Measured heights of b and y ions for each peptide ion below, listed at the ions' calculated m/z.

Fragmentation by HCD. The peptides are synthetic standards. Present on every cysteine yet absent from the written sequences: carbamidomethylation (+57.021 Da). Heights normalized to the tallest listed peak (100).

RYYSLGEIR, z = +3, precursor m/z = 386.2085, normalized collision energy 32
1) 474.267; I=100 <y4+>
2) 288.203; I=75 <y2+>
3) 570.267; I=58 <b4+>
4) 175.119; I=46 <y1+>
5) 483.235; I=25 <b3+>
6) 320.172; I=19 <b2+>
7) 587.351; I=14 <y5+>
8) 417.246; I=13 <y3+>
9) 674.383; I=5 <y6+>
10) 683.351; I=2 <b5+>

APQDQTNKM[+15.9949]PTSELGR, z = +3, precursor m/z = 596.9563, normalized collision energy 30
1) 759.400; I=100 <y7+>
2) 883.427; I=25 <b8+>
3) 380.203; I=24 <y7++>
4) 746.857; I=23 <y13++>
5) 810.886; I=21 <y14++>
6) 561.299; I=20 <y5+>
7) 453.721; I=11 <y8++>
8) 169.097; I=11 <b2+>
9) 662.347; I=10 <y6+>
10) 906.435; I=7 <y8+>
11) 689.343; I=7 <y12++>
12) 625.314; I=6 <y11++>
13) 515.735; I=6 <b9++>
14) 345.224; I=6 <y3+>
15) 540.241; I=6 <b5+>
16) 412.183; I=5 <b4+>
17) 517.769; I=5 <y9++>
18) 474.267; I=5 <y4+>
19) 859.412; I=5 <y15++>
20) 755.332; I=4 <b7+>
21) 574.790; I=4 <y10++>
22) 641.289; I=3 <b6+>
23) 1030.462; I=3 <b9+>
24) 232.140; I=3 <y2+>
25) 297.156; I=2 <b3+>
26) 175.119; I=2 <y1+>
27) 614.785; I=2 <b11++>
28) 1034.530; I=1 <y9+>

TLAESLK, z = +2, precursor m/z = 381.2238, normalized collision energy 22
1) 547.309; I=100 <y5+>
2) 215.139; I=21 <b2+>
3) 660.393; I=10 <y6+>
4) 476.271; I=5 <y4+>
5) 347.229; I=5 <y3+>
6) 330.700; I=4 <y6++>
7) 147.113; I=2 <y1+>
8) 260.197; I=2 <y2+>
9) 286.176; I=1 <b3+>
10) 415.219; I=1 <b4+>

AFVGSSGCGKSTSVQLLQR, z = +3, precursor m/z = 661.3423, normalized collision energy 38
1) 219.113; I=100 <b2+>
2) 1031.584; I=90 <y9+>
3) 175.119; I=63 <y1+>
4) 663.311; I=52 <b14++>
5) 944.552; I=38 <y8+>
6) 657.404; I=37 <y5+>
7) 832.923; I=35 <y16++>
8) 843.505; I=35 <y7+>
9) 1216.701; I=32 <y11+>
10) 416.262; I=26 <y3+>
11) 529.346; I=26 <y4+>
12) 303.178; I=21 <y2+>
13) 882.457; I=18 <y17++>
14) 760.896; I=17 <y14++>
15) 756.473; I=14 <y6+>
16) 717.380; I=13 <y13++>
17) 1159.679; I=12 <y10+>
18) 688.869; I=9 <y12++>
19) 318.181; I=8 <b3+>
20) 1376.731; I=7 <y12+>
21) 580.343; I=7 <y10++>

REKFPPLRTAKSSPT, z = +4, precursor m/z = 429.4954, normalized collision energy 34
1) 217.118; I=100 <y2+>
2) 414.246; I=86 <b3+>
3) 529.304; I=85 <y10++>
4) 577.830; I=69 <y11++>
5) 281.161; I=54 <b4++>
6) 286.151; I=25 <b2+>
7) 561.314; I=23 <b4+>
8) 329.687; I=16 <b5++>
9) 385.556; I=15 <y11+++>
10) 520.291; I=14 <y14+++>
11) 1057.600; I=11 <y10+>
12) 500.288; I=10 <b13+++>
13) 304.150; I=8 <y3+>
14) 120.066; I=6 <y1+>
15) 662.896; I=6 <b11++>
16) 471.277; I=4 <b12+++>
17) 480.777; I=4 <y9++>
18) 519.277; I=3 <y5+>
19) 598.849; I=2 <b10++>
20) 563.330; I=2 <b9++>
21) 706.412; I=2 <b12++>
22) 512.806; I=2 <b8++>
23) 960.547; I=2 <y9+>
24) 715.412; I=1 <y13++>
25) 651.364; I=1 <y12++>
26) 442.266; I=1 <b11+++>
27) 207.627; I=1 <b3++>
28) 353.205; I=1 <y10+++>

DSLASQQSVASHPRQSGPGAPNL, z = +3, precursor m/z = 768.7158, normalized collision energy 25
1) 343.198; I=100 <y3+>
2) 959.480; I=72 <y19++>
3) 994.998; I=62 <y20++>
4) 981.475; I=55 <b20++>
5) 316.150; I=55 <b3+>
6) 387.187; I=34 <b4+>
7) 203.066; I=20 <b2+>
8) 996.522; I=18 <y10+>
9) 915.964; I=17 <y18++>
10) 851.935; I=15 <y17++>
11) 712.362; I=12 <y8+>
12) 474.219; I=11 <b5+>
13) 787.905; I=11 <y16++>
14) 1051.541; I=11 <y21++>
15) 246.145; I=9 <y2+>
16) 132.102; I=9 <y1+>